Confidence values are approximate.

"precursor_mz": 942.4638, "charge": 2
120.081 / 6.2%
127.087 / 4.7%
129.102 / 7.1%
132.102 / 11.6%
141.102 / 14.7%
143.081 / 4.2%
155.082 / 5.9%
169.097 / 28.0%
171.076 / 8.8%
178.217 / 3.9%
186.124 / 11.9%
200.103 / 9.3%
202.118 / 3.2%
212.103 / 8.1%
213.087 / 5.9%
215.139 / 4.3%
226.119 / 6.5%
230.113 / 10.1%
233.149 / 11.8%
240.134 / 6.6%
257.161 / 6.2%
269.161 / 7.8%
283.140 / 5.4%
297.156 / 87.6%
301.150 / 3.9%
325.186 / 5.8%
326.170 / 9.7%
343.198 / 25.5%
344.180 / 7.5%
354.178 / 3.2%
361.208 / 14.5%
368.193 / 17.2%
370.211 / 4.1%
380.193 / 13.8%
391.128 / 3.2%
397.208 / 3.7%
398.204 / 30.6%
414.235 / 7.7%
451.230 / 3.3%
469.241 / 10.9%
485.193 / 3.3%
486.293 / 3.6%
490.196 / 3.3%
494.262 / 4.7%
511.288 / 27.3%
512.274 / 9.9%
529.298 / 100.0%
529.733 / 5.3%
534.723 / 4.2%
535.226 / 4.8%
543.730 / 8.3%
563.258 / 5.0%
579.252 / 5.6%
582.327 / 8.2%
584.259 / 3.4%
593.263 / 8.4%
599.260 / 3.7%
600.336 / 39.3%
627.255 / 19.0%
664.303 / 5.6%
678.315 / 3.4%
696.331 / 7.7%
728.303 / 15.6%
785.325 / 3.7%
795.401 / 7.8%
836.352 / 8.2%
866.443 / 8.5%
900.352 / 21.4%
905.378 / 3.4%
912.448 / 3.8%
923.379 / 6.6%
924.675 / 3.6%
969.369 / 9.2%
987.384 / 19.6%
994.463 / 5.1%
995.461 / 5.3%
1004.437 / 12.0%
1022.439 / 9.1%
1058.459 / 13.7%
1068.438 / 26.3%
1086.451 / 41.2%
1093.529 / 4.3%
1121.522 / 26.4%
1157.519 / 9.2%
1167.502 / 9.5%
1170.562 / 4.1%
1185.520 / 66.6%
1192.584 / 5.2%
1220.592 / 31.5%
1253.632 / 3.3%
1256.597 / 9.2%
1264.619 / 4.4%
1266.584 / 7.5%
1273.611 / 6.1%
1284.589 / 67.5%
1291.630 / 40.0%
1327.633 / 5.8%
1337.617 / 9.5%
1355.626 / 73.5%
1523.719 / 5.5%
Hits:
#1 DAM[+15.9949]GVHTGDSVVVAPAQTL - 0.99
Modifications: oxidation on M3
Calculated monoisotopic mass: 1882.9095 Da
Error: +1.9 ppm
Matched intensity: 82%
Cleavages seen: 14 of 18
Species: Homo sapiens
Precursor neutral mass: 1882.913 Da
Peak assignments: 132.10 -> y1+, 141.10 -> int AP-CO, 169.10 -> int AP, 200.10 -> int AQ, 202.12 -> int QT-CO, 212.10 -> int QT-H2O, 215.14 -> y2-H2O+, 230.11 -> int QT, 233.15 -> y2+, 240.13 -> int APA, 283.14 -> int AQT-H2O, 297.16 -> int PAQ, 301.15 -> int AQT, 343.20 -> y3-H2O+, 344.18 -> y3-NH3+, 361.21 -> y3+, 368.19 -> int APAQ, 391.13 -> b4+, 398.20 -> int PAQT, 414.24 -> y4-H2O+, 485.19 -> b10-H2O++, 490.20 -> b5+, 511.29 -> y5-H2O+, 512.27 -> y5-NH3+, 529.30 -> y5+, 534.72 -> b11-H2O++, 535.23 -> b11-H2O++ isotope, 543.73 -> b11++, 563.26 -> b6-CH4SO+, 582.33 -> y6-H2O+, 584.26 -> b12-H2O++, 593.26 -> b12++, 599.26 -> a6+, 600.34 -> y6+, 627.26 -> b6+, 664.30 -> b7-CH4SO+, 678.32 -> b14++, 728.30 -> b7+, 785.33 -> b8+, 836.35 -> b9-CH4SO+, 900.35 -> b9+, 923.38 -> b10-CH4SO+, 969.37 -> b10-H2O+, 987.38 -> b10+, 1058.46 -> a11+, 1068.44 -> b11-H2O+, 1086.45 -> b11+, 1121.52 -> b12-CH4SO+, 1157.52 -> a12+, 1167.50 -> b12-H2O+, 1185.52 -> b12+, 1220.59 -> b13-CH4SO+, 1256.60 -> a13+, 1266.58 -> b13-H2O+, 1284.59 -> b13+, 1291.63 -> b14-CH4SO+, 1327.63 -> a14+, 1337.62 -> b14-H2O+, 1355.63 -> b14+, 1523.72 -> b16+

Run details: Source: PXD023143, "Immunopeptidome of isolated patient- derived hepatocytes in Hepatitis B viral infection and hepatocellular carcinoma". Sample origin: Homo sapiens. Sample conditions: extract: HLA-I bound peptides (immunoprecipitation). A protease was not used on the sample before the peptides were measured. Fragmentation: HCD; instrument: Orbitrap Fusion Lumos.